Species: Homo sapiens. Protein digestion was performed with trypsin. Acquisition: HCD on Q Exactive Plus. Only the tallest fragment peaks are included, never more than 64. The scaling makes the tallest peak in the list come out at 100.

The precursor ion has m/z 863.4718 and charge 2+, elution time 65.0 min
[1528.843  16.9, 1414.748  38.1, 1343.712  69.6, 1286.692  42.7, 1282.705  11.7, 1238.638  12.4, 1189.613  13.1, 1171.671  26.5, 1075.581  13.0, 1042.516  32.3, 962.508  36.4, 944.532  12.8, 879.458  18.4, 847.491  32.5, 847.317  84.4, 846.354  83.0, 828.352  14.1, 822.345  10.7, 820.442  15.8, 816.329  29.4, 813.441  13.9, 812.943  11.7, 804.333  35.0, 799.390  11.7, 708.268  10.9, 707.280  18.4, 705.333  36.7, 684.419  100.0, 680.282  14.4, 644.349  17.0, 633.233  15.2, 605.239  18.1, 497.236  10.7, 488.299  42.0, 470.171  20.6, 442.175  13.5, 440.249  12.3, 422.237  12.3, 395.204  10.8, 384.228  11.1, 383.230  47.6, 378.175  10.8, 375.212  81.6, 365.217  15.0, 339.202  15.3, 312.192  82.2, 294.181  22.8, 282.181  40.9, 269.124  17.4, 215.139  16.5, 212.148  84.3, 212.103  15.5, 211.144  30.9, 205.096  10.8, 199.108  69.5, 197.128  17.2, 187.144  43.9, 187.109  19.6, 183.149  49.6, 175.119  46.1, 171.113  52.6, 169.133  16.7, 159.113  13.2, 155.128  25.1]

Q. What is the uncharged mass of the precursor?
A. 1724.929 Da, which is the difference m/z − 1.00728 multiplied by 2.

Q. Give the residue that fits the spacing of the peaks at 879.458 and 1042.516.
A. The gap is 163.058, which matches tyrosine (Y), residue mass 163.063.

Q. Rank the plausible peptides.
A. TPLAGPNIDYPVLYGK(+8.01)
Match confidence: confident, 99%

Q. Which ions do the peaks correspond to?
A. y1 (155.128) | y2 (212.148) | y3 (375.212) | y4 (488.299) | y6 (684.419) | y7 (847.491) | y8 (962.508) | y9 (1075.581) | y11 (1286.692) | y12 (1343.712) | y13 (1414.748) | y15 2+ (812.943) | b2 (199.108) | b3 (312.192) | b4 (383.230) | b5 (440.249) | b9 (879.458) | b10 (1042.516) | b12 (1238.638) | b3-H2O (294.181) | b4-H2O (365.217) | b5-H2O (422.237) | a2 (171.113) | internal-PV-CO (169.133) | internal-PL-CO (183.149) | internal-PV (197.128) | internal-PL (211.144) | internal-PN (212.103) | internal-GPN (269.124) | internal-PLA (282.181) | internal-PLAG (339.202) | y15 2+ 13C (813.441)